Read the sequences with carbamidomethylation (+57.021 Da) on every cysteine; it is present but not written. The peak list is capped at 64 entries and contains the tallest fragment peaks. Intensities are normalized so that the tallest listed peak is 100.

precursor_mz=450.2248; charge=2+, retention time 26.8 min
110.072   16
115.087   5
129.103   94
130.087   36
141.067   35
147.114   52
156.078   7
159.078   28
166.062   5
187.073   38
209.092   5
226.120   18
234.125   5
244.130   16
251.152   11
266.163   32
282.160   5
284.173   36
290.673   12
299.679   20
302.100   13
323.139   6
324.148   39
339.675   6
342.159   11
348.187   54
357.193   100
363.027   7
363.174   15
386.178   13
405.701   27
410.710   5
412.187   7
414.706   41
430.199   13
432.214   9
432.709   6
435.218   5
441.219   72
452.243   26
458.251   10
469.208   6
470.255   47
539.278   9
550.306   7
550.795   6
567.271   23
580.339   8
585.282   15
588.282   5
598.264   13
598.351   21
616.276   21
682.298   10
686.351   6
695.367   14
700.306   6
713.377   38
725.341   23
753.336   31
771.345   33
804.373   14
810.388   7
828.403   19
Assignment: ADDKWHK (very strong, 99%)
Mods: none | Formula: C40H58N12O12 | Precursor mass error: +5.9 ppm | Share of listed intensity explained: 77% | Cleavages seen: 6 of 6 | Source protein: Protein kinase C-binding protein NELL2 (NELL2, Q99435) | Residues: 146-152 | Measured neutral mass: 898.435 Da | Order taken from the database: none
Peak annotations: 147.114: y1+, 284.173: y2+, 470.255: y3+, 598.351: y4+, 299.679: y4++, 713.377: y5+, 357.193: y5++, 828.403: y6+, 414.706: y6++, 187.073: b2+, 302.100: b3+, 430.199: b4+, 616.276: b5+, 753.336: b6+, 129.103: y1-H2O+, 130.087: y1-NH3+, 266.163: y2-H2O+, 452.243: y3-H2O+, 580.339: y4-H2O+, 695.367: y5-H2O+, 348.187: y5-H2O++, 810.388: y6-H2O+, 405.701: y6-H2O++, 412.187: b4-H2O+, 598.264: b5-H2O+, 159.078: a2+, 588.282: a5+, 725.341: a6+, 441.219: precursor-H2O++, 244.130: int(DK), 324.148: int(WH), 567.271: int(DKWH), 110.072: imm(H)

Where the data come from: Material from Homo sapiens was analysed. Fragmentation mode: HCD.